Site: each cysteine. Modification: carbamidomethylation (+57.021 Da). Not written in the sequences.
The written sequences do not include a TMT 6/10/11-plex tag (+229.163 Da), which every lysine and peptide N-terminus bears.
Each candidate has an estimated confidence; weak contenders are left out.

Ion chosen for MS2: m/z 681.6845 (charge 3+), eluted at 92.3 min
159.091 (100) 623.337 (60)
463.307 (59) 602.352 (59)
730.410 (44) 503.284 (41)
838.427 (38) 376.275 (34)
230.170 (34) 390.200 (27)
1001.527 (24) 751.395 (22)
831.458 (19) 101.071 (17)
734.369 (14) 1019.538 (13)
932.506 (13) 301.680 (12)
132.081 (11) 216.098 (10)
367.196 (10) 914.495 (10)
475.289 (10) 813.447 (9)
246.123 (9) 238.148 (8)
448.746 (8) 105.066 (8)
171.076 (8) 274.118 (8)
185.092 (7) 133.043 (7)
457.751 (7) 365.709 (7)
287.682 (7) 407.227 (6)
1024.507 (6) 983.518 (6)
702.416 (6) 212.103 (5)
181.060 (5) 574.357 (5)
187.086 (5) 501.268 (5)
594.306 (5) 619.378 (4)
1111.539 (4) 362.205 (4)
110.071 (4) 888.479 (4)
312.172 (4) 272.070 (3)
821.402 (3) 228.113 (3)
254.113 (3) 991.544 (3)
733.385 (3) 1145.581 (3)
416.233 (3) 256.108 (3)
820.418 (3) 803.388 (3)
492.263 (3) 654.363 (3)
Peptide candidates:
1. CIVQTTSWSQCSK 99%
Modifications: only the fixed ones; Molecular formula: C81[13C]8H145N21[15N]2O27S2; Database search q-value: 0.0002; Taxon: Mus musculus; Observed mass: 2042.032 Da; Order taken from the database: none
Peak labels: y1 = 376.275 | y2 = 463.307 | y3 = 623.337 | y3^2 = 312.172 | y4 = 751.395 | y5 = 838.427 | y6 = 1024.507 | y7 = 1111.539 | b1 = 390.200 | b2 = 503.284 | b3 = 602.352 | b4 = 730.410 | b5 = 831.458 | b6 = 932.506 | b7 = 1019.538 | y4-H2O = 733.385 | y4-NH3 = 734.369 | y4-H2O^2 = 367.196 | y5-H2O = 820.418 | y5-NH3 = 821.402 | b5-H2O = 813.447 | b6-H2O = 914.495 | b7-H2O = 1001.527 | a1 = 362.205 | a2 = 475.289 | a3 = 574.357 | a4 = 702.416 | a7 = 991.544 | int. SQ = 216.098 | int. SW-CO = 246.123 | int. SW-H2O = 256.108 | int. SW = 274.118 | immonium Q = 101.071 | immonium C(cam) = 133.043 | immonium W = 159.091 | tag ion = 230.170

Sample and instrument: The material is from Mus musculus. Conditions of this sample: material: primary lung fibroblasts; tmt channels: control, hypoosmotic, hyperosmotic, low temperature, high temperature (duplicates) mixed in one run. Cleaved with trypsin. Spectra were acquired by HCD fragmentation; the instrument was Q Exactive.